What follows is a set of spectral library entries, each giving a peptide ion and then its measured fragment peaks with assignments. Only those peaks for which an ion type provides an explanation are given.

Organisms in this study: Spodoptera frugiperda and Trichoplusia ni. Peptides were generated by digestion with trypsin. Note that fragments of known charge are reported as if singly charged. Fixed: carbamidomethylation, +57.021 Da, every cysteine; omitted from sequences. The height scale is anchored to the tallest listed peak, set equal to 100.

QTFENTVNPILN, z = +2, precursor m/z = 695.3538
120.081 100 (immonium F)
133.061 38 (y1)
212.103 11 (b2-H2O)
228.135 8 (y2-H2O)
229.118 18 (y2-NH3)
230.114 6 (b2)
246.146 31 (y2)
315.165 7 (NTV internal)
324.226 8 (PIL internal)
325.187 10 (NPI internal)
456.282 7 (y4)
506.229 10 (b4)
703.310 10 (b6-H2O)
704.291 12 (b6-NH3)
721.318 12 (b6)
802.370 13 (b7-H2O)
820.379 10 (b7)
916.415 14 (b8-H2O)
917.401 20 (b8-NH3)
934.428 20 (b8)
Est. probability: 99%

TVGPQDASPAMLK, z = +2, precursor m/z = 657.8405
127.087 37 (GP-CO internal)
129.102 25 (y1-H2O)
130.086 15 (y1-NH3)
141.102 5 (PA-CO internal)
147.113 28 (y1)
155.082 29 (GP internal)
169.097 10 (PA internal)
173.129 100 (a2)
183.113 7 (b2-H2O)
201.123 23 (b2)
203.085 23 (AM internal)
226.119 17 (PQ internal)
244.092 5 (QD internal)
256.129 6 (ASP internal)
258.146 8 (b3)
260.197 18 (y2)
283.141 8 (GPQ internal)
300.137 9 (PAM internal)
341.145 12 (PQD internal)
391.237 11 (y3)
398.167 11 (GPQD internal)
413.224 7 (PAML internal)
471.739 5 (y9-H2O²⁺)
559.327 46 (y5)
646.360 27 (y6)
717.396 27 (y7)
832.423 52 (y8)
943.456 23 (y9-NH3)
960.480 20 (y9)
1040.513 8 (y10-NH3)
1057.535 25 (y10)
1114.557 26 (y11)
Est. probability: 99%

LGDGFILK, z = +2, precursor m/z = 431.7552
120.081 100 (immonium F)
129.102 52 (y1-H2O)
130.086 31 (y1-NH3)
143.118 26 (a2)
147.113 57 (y1)
171.113 27 (b2)
230.077 8 (GDG internal)
242.185 10 (y2-H2O)
260.197 68 (y2)
286.140 8 (b3)
318.181 22 (GFI internal)
320.124 40 (DGF internal)
373.281 20 (y3)
377.145 37 (GDGF internal)
462.236 34 (a5)
472.224 6 (b5-H2O)
490.228 23 (b5)
577.371 28 (y5)
692.397 17 (y6)
749.417 81 (y7)
Est. probability: 99%

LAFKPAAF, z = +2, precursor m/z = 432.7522
120.081 100 (immonium F)
157.133 42 (a2)
166.086 28 (y1)
185.128 16 (b2)
237.123 9 (y2)
240.134 33 (PAA internal)
308.158 3 (y3)
368.228 9 (KPAA internal)
405.212 47 (y4)
533.307 6 (y5)
680.375 3 (y6)
751.420 3 (y7)
Est. probability: 99%